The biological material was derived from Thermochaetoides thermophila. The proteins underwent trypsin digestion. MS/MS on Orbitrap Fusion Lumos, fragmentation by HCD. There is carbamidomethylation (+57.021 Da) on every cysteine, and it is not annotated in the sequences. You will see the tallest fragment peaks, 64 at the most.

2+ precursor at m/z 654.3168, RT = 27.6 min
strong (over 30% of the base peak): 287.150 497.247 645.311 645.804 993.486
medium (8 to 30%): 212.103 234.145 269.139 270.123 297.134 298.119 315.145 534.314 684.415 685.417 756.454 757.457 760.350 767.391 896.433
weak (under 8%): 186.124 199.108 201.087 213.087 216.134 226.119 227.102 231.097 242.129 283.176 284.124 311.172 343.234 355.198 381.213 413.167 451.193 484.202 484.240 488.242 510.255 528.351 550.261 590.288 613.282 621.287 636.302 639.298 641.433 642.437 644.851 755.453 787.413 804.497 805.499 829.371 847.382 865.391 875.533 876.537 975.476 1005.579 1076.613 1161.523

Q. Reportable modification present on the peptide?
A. None.

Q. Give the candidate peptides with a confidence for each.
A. QWPEKEEFSK
P(correct): 0.99
Competing matches: n/a

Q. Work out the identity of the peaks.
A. int. PE-CO at 199.108; y2-H2O at 216.134; int. PE at 227.102; y2 at 234.145; a2 at 287.150; b2-H2O at 297.134; b2-NH3 at 298.119; b2 at 315.145; int. PEK at 355.198; y3 at 381.213; int. PEKE at 484.240; y8-H2O++ at 488.242; y8++ at 497.247; y4 at 510.255; y9++ at 590.288; int. PEKEE at 613.282; y5-H2O at 621.287; y5 at 639.298; p-H2O++ at 645.311; p-NH3++ at 645.804; int. PEKEEF at 760.350; y6 at 767.391; y7 at 896.433; y8-H2O at 975.476; y8 at 993.486; b9 at 1161.523